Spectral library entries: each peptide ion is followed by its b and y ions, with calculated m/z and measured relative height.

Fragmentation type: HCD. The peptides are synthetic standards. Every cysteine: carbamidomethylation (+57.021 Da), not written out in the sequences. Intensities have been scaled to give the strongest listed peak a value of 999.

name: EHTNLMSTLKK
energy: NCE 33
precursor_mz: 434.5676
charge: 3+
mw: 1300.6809
mass_to_charge: [147.113, 245.173, 267.109, 275.208, 288.689, 354.210, 368.156, 388.292, 482.199, 489.340, 514.247, 518.297, 576.372, 595.283, 707.412, 726.324, 820.496]
rel_int: [230, 40, 390, 420, 80, 20, 100, 200, 539, 230, 10, 20, 999, 639, 190, 30, 20]
assignment: ["y1", "y4(2+)", "b2", "y2", "y5(2+)", "y6(2+)", "b3", "y3", "b4", "y4", "b9(2+)", "y9(2+)", "y5", "b5", "y6", "b6", "y7"]

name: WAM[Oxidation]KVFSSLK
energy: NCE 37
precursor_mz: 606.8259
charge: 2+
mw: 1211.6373
mass_to_charge: [147.113, 258.124, 260.197, 347.229, 404.750, 405.159, 434.261, 478.268, 513.786, 533.254, 581.329, 632.323, 680.398, 779.391, 808.493, 955.528, 1026.565]
rel_int: [999, 430, 380, 170, 90, 170, 460, 210, 240, 60, 869, 120, 899, 40, 599, 160, 150]
assignment: ["y1", "b2", "y2", "y3", "y7(2+)", "b3", "y4", "y8(2+)", "y9(2+)", "b4", "y5", "b5", "y6", "b6", "y7", "y8", "y9"]

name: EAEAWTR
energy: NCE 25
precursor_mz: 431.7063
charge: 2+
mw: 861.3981
mass_to_charge: [175.119, 201.087, 267.145, 276.167, 330.130, 331.666, 367.185, 462.246, 533.283, 662.326, 733.363]
rel_int: [160, 240, 50, 789, 40, 10, 10, 999, 839, 490, 70]
assignment: ["y1", "b2", "y4(2+)", "y2", "b3", "y5(2+)", "y6(2+)", "y3", "y4", "y5", "y6"]

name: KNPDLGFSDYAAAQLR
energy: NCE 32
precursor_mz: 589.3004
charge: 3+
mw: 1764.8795
mass_to_charge: [175.119, 243.145, 244.153, 279.672, 288.203, 315.190, 386.703, 396.722, 416.262, 430.219, 455.225, 487.299, 487.733, 558.336, 568.309, 625.330, 629.373, 772.399, 792.436, 859.431, 907.463, 974.458, 994.495, 1137.521, 1208.558]
rel_int: [90, 40, 10, 20, 80, 10, 20, 20, 150, 20, 50, 490, 20, 999, 70, 250, 719, 110, 190, 30, 100, 350, 70, 50, 20]
assignment: ["y1", "b2", "y4(2+)", "y5(2+)", "y2", "y6(2+)", "b7(2+)", "y7(2+)", "y3", "b8(2+)", "b4", "y4", "b9(2+)", "y5", "b5", "b6", "y6", "b7", "y7", "b8", "y8", "b9", "y9", "b10", "b11"]

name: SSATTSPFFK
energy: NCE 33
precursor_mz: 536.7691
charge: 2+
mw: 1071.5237
mass_to_charge: [147.113, 175.071, 246.108, 294.181, 347.156, 414.219, 441.250, 538.302, 625.334, 726.382, 827.430, 898.467, 985.499]
rel_int: [210, 519, 90, 380, 70, 20, 130, 999, 529, 729, 799, 589, 50]
assignment: ["y1", "b2", "b3", "y2", "b4", "y7(2+)", "y3", "y4", "y5", "y6", "y7", "y8", "y9"]

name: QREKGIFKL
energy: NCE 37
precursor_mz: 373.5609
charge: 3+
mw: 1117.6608
mass_to_charge: [132.102, 260.197, 285.167, 300.167, 356.709, 407.265, 414.210, 542.305, 599.326, 712.410, 859.478]
rel_int: [979, 759, 619, 220, 80, 280, 639, 380, 999, 440, 240]
assignment: ["y1", "y2", "b2", "b5(2+)", "b6(2+)", "y3", "b3", "b4", "b5", "b6", "b7"]

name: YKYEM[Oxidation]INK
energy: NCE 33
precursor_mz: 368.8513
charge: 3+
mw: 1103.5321
mass_to_charge: [147.113, 261.156, 292.166, 374.240, 455.229, 471.242, 521.275, 584.271, 650.318, 813.381]
rel_int: [699, 999, 310, 420, 100, 90, 180, 90, 130, 210]
assignment: ["y1", "y2", "b2", "y3", "b3", "y7(2+)", "y4", "b4", "y5", "y6"]

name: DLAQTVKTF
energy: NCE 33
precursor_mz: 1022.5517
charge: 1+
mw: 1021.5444
mass_to_charge: [166.086, 229.118, 267.134, 300.155, 395.229, 428.214, 494.297, 529.262, 595.345, 628.330, 723.404, 756.425, 794.441, 857.473, 907.525]
rel_int: [43, 840, 174, 695, 999, 507, 232, 941, 188, 174, 72, 29, 87, 507, 43]
assignment: ["y1", "b2", "y2", "b3", "y3", "b4", "y4", "b5", "y5", "b6", "y6", "b7", "y7", "b8", "y8"]